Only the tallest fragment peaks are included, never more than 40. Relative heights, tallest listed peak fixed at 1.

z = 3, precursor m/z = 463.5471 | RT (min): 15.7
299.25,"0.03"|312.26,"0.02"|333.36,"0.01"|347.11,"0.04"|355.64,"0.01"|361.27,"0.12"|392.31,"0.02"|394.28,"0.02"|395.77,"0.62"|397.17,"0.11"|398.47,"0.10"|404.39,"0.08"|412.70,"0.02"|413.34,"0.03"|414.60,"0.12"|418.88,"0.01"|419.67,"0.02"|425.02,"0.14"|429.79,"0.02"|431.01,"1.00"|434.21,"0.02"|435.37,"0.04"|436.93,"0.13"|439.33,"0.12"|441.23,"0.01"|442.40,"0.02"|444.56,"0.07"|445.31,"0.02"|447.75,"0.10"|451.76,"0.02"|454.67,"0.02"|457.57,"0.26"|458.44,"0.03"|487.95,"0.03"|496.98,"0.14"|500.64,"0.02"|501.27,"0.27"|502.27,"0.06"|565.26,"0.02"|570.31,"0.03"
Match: (+229.16)-S(+79.97)PARS(+79.97)PATGR (prob. 98%)
Formula: C48[13C]4H92N17[15N]O22P2; Theoretical neutral mass: 1387.6213 Da; Precursor error: -1.3 ppm; Bond coverage: 4 of 9; Protein match: Hepatic and glial cell adhesion molecule (Hepacam, Q640R3); Position in protein: 366-375; Observed mass: 1387.619 Da
What each peak is: 361.27 -> b4^2, 395.77 -> b5-98^2, 397.17 -> b1, 431.01 -> precursor-98^3, 439.33 -> y8-18^2, 457.57 -> precursor-18^3, 496.98 -> y9^2, 501.27 -> y5, 502.27 -> y5 M+1, 565.26 -> b3

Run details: Taxon: Mus musculus. Conditions of this sample: material: striatum; treatment: L-DOPA; extract: phosphopeptide enrichment (Fe-NTA). Enzyme: trypsin. Run on Orbitrap Fusion, fragmented with CID. Expect fragment mass errors of up to 0.5 m/z.